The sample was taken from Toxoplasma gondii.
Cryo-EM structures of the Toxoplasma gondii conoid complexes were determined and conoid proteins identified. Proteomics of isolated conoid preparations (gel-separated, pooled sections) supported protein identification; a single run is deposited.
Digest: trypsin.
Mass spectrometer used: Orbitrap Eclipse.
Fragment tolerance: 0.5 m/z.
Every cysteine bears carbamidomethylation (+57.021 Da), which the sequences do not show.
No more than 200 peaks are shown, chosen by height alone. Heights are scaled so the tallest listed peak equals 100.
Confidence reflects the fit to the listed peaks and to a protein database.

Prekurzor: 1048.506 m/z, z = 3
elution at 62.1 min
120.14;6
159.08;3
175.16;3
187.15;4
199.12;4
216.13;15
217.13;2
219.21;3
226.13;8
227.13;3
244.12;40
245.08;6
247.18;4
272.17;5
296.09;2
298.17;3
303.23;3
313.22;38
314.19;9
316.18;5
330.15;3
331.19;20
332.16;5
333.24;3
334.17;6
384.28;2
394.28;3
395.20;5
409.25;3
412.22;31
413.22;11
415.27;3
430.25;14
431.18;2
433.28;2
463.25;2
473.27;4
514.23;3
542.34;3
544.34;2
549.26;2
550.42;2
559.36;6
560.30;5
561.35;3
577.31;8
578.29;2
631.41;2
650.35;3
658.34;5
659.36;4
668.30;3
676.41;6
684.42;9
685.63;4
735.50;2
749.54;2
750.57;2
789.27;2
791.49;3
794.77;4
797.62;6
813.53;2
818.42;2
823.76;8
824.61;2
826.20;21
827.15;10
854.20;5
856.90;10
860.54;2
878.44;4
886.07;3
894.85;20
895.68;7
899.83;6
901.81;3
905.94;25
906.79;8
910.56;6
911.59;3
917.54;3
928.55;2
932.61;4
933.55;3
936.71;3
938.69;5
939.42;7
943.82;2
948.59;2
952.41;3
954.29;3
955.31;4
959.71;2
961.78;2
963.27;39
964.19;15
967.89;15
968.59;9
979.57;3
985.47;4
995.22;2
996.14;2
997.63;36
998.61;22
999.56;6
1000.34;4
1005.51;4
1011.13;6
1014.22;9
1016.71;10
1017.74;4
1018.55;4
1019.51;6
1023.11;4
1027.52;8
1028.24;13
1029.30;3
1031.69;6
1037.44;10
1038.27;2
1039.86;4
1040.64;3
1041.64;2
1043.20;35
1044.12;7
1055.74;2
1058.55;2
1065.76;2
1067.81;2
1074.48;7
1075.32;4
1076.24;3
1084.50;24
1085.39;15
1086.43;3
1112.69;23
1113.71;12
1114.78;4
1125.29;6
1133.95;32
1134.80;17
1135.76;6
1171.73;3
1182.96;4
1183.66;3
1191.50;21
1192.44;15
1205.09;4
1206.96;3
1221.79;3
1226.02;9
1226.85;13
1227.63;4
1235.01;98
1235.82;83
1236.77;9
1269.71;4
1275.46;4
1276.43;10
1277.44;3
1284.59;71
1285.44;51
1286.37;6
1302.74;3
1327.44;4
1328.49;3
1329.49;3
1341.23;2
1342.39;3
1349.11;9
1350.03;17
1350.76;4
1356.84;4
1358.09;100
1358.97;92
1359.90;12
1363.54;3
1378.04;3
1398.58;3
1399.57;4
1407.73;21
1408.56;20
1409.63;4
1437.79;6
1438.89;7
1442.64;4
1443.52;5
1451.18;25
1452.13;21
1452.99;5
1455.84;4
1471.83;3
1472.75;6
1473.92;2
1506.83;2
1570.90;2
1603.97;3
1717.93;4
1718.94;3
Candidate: NESVFVSDVLEHHGRPIDDSPEFQHPR, probability 99%
Modifications: none | Calculated mass: 3142.4857 Da | Bond coverage: 21 of 26 | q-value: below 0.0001 | Protein match: Microtubule associated protein SPM2 (SPM2, S8GR18) | Location: 150-176 | Organism: Toxoplasma gondii | Precursor neutral mass: 3142.496 Da | Order not fixed by the main ion series: N1-E2, G14-R15, P16-D18, F23-Q24
Identified fragments: 120.14 immonium F | 175.16 y1 | 216.13 a2 | 244.12 b2 | 272.17 y2 | 303.23 a3 | 313.22 b3-H2O | 331.19 b3 | 409.25 y3 | 412.22 b4-H2O | 413.22 b4-H2O M+1 | 430.25 b4 | 431.18 b4 M+1 | 577.31 b5 | 578.29 b5 M+1 | 676.41 b6 | 684.42 y5 | 813.53 y6 | 826.20 y14++ | 856.90 y22+++ | 878.44 b8 | 894.85 y15++ | 905.94 y23+++ | 910.56 y7 | 911.59 y7 M+1 | 963.27 y16++ | 967.89 y25+++ | 997.63 y8 | 998.61 y8 M+1 | 1016.71 b18++ | 1027.52 y17++ | 1084.50 y18++ | 1112.69 y9 | 1113.71 y9 M+1 | 1133.95 y19++ | 1191.50 y20++ | 1235.01 y21++ | 1284.59 y22++ | 1356.84 b12 | 1358.09 y23++ | 1437.79 y12 | 1438.89 y12 M+1 | 1451.18 y25++